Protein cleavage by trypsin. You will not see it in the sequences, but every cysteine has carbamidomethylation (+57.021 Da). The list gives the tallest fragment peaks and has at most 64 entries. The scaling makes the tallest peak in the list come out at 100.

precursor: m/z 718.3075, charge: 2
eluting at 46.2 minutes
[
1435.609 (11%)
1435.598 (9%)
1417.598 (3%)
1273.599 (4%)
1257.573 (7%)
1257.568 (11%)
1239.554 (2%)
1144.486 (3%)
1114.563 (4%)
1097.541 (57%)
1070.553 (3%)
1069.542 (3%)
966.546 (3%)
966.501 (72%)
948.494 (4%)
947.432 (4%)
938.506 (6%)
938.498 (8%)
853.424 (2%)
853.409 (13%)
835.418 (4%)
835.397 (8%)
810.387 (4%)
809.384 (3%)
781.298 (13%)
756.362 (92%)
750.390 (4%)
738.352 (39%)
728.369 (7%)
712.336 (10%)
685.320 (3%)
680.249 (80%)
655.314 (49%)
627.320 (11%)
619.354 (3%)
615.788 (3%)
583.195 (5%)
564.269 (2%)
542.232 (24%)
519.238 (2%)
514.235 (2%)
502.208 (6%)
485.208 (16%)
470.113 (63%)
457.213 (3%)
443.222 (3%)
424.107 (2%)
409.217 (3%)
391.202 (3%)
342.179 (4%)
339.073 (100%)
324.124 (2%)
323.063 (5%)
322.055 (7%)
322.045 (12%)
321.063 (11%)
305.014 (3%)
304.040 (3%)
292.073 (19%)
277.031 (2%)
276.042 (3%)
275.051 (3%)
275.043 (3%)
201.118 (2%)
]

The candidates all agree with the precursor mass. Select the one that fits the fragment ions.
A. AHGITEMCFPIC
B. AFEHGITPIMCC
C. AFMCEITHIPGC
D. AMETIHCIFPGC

Candidate B: AFEHGITPIMCC. The b and y ion matches total 2 for A, 13 for B, 1 for C and 1 for D.

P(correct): 99%
Peaks accounted for:
y2-H2O: 321.063
y2: 339.073
internal PIM: 342.179
internal HGIT: 409.217
a4: 457.213
y3: 470.113
b4: 485.208
internal PIMC: 502.208
a5: 514.235
b5: 542.232
y4: 583.195
a6: 627.320
b6: 655.314
y5: 680.249
a7: 728.369
b7-H2O: 738.352
b7: 756.362
y6: 781.298
b8-H2O: 835.418
b8: 853.424
a9: 938.506
b9-H2O: 948.494
b9: 966.501
a10: 1069.542
a10 M+1: 1070.553
b10: 1097.541
b11-H2O: 1239.554
b11: 1257.573
precursor: 1435.609